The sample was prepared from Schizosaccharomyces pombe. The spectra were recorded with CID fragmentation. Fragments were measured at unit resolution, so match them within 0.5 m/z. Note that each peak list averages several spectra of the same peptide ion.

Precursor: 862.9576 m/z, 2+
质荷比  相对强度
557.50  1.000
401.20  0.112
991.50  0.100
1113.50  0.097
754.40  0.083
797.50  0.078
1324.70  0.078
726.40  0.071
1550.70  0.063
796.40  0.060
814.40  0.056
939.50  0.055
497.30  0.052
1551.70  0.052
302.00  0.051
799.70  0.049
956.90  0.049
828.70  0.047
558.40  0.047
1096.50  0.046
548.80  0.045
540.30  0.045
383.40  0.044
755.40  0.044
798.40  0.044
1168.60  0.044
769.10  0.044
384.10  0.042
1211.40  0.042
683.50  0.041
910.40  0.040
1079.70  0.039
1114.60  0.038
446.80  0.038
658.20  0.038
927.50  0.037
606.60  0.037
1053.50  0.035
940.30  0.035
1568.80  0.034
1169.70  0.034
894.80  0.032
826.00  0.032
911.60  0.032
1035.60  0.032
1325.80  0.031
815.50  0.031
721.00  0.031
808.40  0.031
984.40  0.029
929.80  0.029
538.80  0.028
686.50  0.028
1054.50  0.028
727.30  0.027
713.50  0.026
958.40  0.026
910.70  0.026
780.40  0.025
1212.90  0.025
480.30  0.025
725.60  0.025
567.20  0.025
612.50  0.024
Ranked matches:
  GLNVLDWLAGERPER (almost certain, 99%)
Formula: C76H121N23O23
Theoretical neutral mass: 1723.9006 Da
From protein: Fatty acid synthase subunit beta (fas1, Q9UUG0)
Position in protein: 210-224
Order taken from the database: G1-N3, V4-L5, A9-E11, P13-E14
Labelled peaks:
* 401.20 = y3
* 814.40 = y7
* 927.50 = y8
* 1113.50 = y9
* 721.00 = y12++
* 497.30 = b5
* 798.40 = b7
* 1168.60 = b11
* 1550.70 = b14
* 540.30 = y4-NH3
* 726.40 = y6-NH3
* 796.40 = y7-H2O
* 910.40 = y8-NH3
* 1096.50 = y9-NH3
* 480.30 = b5-NH3
* 780.40 = b7-H2O
* 557.50 = y9++ or y4
* 727.30 = y6-NH3 13C
* 815.50 = y7 13C
* 1114.60 = y9 13C
* 1169.70 = b11 13C
* 1551.70 = b14 13C